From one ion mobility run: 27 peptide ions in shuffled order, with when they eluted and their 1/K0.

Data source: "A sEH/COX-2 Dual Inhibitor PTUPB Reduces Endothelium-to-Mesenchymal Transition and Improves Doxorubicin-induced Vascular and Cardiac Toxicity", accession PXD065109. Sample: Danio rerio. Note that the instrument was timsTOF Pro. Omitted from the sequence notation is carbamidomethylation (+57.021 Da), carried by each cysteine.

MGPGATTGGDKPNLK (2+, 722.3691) RT 23.0 min; 1/K0 = 0.980
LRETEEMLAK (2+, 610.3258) RT 25.2 min; 1/K0 = 0.909
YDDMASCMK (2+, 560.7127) RT 24.6 min; 1/K0 = 0.839
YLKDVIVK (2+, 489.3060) RT 28.4 min; 1/K0 = 0.818
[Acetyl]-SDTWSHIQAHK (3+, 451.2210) RT 28.2 min; 1/K0 = 0.712
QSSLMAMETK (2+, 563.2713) RT 29.3 min; 1/K0 = 0.847
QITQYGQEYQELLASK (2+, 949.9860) RT 57.4 min; 1/K0 = 1.111
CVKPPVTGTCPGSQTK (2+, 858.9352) RT 23.3 min; 1/K0 = 1.041
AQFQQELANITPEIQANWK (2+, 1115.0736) RT 66.2 min; 1/K0 = 1.197
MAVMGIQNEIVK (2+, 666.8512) RT 61.6 min; 1/K0 = 0.940
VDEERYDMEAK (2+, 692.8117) RT 22.6 min; 1/K0 = 0.958
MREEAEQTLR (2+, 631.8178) RT 20.8 min; 1/K0 = 0.910
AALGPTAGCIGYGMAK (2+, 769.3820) RT 55.9 min; 1/K0 = 1.008
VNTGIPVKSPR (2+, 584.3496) RT 25.6 min; 1/K0 = 0.938
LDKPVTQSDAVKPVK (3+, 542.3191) RT 23.4 min; 1/K0 = 0.817
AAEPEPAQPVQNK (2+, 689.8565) RT 21.4 min; 1/K0 = 0.907
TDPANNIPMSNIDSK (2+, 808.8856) RT 46.8 min; 1/K0 = 1.009
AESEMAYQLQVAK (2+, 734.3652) RT 51.7 min; 1/K0 = 0.969
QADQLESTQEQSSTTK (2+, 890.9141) RT 20.5 min; 1/K0 = 1.040
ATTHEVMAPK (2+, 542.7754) RT 19.5 min; 1/K0 = 0.836
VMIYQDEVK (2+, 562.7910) RT 31.1 min; 1/K0 = 0.870
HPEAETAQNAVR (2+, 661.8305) RT 19.1 min; 1/K0 = 0.913
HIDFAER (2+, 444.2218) RT 63.2 min; 1/K0 = 0.800
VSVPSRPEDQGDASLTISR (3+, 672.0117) RT 59.7 min; 1/K0 = 0.848
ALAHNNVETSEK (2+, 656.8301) RT 18.2 min; 1/K0 = 0.918
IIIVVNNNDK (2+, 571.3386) RT 31.9 min; 1/K0 = 0.884
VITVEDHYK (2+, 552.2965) RT 24.5 min; 1/K0 = 0.863